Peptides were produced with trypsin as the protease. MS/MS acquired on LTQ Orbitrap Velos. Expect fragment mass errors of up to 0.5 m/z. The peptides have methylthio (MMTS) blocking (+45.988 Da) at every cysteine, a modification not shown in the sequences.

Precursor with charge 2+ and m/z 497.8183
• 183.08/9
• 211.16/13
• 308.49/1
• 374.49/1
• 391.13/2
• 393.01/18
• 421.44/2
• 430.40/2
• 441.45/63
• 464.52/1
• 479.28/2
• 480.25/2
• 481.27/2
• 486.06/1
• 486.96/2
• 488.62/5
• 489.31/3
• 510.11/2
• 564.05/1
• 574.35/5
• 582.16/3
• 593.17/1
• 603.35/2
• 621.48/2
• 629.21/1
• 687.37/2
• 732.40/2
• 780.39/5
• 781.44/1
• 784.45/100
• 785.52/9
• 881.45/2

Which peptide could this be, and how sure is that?
LPPISIINK
Conf.: near certain

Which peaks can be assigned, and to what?
183.08 a2, 211.16 b2, 393.01 y7++, 441.45 y8++, 480.25 a5, 574.35 y5, 687.37 y6, 784.45 y7, 785.52 y7 isotope

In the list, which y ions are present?
y5, y6, y7 and y8.